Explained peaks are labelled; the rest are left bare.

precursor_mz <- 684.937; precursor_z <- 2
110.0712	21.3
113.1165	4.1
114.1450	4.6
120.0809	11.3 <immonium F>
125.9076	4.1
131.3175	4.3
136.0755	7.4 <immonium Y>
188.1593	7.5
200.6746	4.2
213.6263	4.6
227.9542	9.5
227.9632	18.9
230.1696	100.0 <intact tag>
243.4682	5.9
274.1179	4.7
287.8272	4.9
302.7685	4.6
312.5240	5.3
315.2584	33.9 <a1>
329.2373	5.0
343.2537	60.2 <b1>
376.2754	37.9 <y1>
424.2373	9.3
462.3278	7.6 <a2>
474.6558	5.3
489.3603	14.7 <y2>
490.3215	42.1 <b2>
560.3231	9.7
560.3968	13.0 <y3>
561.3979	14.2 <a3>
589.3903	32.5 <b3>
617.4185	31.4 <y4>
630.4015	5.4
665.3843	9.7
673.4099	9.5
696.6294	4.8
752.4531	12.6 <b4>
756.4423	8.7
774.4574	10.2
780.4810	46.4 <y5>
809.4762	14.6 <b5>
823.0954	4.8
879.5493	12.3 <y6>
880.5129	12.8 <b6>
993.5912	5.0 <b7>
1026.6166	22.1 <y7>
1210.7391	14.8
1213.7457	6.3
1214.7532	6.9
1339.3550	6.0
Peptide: (+229.16)-LFVYGALK(+229.16)
Assignment confidence: 0.99
Intensity explained: 70%
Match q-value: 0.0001
Species: Drosophila melanogaster
Order not fixed by the main ion series: none

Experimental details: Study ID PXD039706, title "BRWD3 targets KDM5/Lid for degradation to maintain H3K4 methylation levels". Taxon: Drosophila melanogaster. Sample details: material: embryos; time: 18-24 h after egg laying; extract: anti-HA immunoprecipitation; mixed conditions: BRWD3-HA IP and Oregon-R control IP, 3 replicates each. Peptides were produced with trypsin as the protease. Instrument = Orbitrap Fusion; fragmentation = HCD.